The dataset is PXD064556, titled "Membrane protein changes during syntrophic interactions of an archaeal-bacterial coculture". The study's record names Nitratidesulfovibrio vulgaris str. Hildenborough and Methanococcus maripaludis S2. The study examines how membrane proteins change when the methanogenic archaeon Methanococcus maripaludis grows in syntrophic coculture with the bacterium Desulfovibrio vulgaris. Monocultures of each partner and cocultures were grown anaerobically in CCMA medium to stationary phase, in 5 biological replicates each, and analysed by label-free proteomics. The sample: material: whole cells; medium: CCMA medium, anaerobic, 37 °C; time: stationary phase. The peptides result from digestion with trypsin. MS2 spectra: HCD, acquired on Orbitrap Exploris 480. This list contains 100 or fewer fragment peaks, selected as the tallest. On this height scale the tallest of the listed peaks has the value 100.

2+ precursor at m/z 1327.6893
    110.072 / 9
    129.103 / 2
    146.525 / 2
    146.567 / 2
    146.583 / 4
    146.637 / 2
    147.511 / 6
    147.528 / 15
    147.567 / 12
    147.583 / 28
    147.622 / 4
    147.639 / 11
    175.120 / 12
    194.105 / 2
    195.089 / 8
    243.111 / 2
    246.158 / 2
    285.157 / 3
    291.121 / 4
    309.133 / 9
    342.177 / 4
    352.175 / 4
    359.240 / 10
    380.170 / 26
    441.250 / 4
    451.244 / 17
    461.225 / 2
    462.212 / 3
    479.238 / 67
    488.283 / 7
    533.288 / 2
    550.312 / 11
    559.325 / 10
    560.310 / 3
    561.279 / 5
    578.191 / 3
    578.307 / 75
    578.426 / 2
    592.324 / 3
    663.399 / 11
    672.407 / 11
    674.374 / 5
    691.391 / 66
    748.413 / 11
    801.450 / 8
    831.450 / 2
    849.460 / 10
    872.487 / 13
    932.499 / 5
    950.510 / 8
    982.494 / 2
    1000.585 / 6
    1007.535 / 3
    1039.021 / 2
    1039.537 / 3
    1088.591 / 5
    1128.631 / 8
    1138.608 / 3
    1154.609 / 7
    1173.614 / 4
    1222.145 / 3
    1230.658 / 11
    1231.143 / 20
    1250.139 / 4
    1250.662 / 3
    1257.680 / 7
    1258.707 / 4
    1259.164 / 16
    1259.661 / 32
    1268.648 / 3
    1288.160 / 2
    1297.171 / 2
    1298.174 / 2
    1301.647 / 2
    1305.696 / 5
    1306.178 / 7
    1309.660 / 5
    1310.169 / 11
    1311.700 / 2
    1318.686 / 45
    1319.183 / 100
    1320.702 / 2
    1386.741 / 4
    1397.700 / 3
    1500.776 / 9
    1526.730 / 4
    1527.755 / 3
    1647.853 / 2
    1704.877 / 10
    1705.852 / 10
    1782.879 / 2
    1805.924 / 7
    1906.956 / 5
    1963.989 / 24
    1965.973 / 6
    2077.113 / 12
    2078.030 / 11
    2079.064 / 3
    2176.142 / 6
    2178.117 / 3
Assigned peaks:
| m/z | ion |
|---|---|
| 175.120 | y1 +R |
| 246.158 | y2 +A |
| 359.240 | y3 +L |
| 488.283 | y4 +E |
| 559.325 | y5 +A |
| 672.407 | y6 +L |
| 801.450 | y7 +E |
| 872.487 | y8 +A |
| 1000.585 | y9 +K |
| 1128.631 | y10 +Q |
| 1257.680 | y11 +E |
| 1386.741 | y12 +E |
| 1500.776 | y13 +N |
| 1647.853 | y14 +F |
| 1704.877 | y15 +G |
| 1805.924 | y16 +T |
| 1906.956 | y17 +T |
| 1963.989 | y18 +G |
| 982.494 | y18^2 |
| 1039.021 | y19^2 +I |
| 2176.142 | y20 +V |
| 1173.614 | y22^2 +AV |
| 1230.658 | y23^2 +N |
| 1259.164 | y24^2 +G |
| 195.089 | b2 +HG |
| 309.133 | b3 +N |
| 380.170 | b4 +A |
| 479.238 | b5 +V |
| 578.307 | b6 +V |
| 691.391 | b7 +I |
| 748.413 | b8 +G |
| 849.460 | b9 +T |
| 950.510 | b10 +T |
| 1007.535 | b11 +G |
| 1154.609 | b12 +F |
| 1268.648 | b13 +N |
| 1397.700 | b14 +E |
| 1526.730 | b15 +E |
| 1782.879 | b17 +QK |
| 1222.145 | y23-NH3^2 |
| 1250.139 | y24-H2O^2 |
| 1250.662 | y24-NH3^2 |
| 291.121 | b3-H2O |
| 461.225 | b5-H2O |
| 462.212 | b5-NH3 |
| 561.279 | b6-NH3 |
| 674.374 | b7-NH3 |
| 831.450 | b9-H2O |
| 932.499 | b10-H2O |
| 2078.030 | b20-H2O |
| 1039.537 | b20-H2O^2 |
| 352.175 | a4 |
| 451.244 | a5 |
| 550.312 | a6 |
| 663.399 | a7 |
| 1318.686 | precursor-H2O^2 |
| 1319.183 | precursor-NH3^2 |
| 243.111 | GNA internal |
| 285.157 | NAV internal |
| 342.177 | GNAV internal |
| 110.072 | Imm-H |
| 1259.661 | y24^2 isotope |
Match: HGNAVVIGTTGFNEEQKAELAELAR
Confidence: 0.99
PTMs: none | Chemical formula: C114H184N34O39 | Calculated mass: 2653.3460 Da | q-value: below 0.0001 | From protein: 4-hydroxy-tetrahydrodipicolinate reductase (dapB, Q72BM6) | Residues: 85-109 | Protein's organism: Nitratidesulfovibrio vulgaris | Measured neutral mass: 2653.364 Da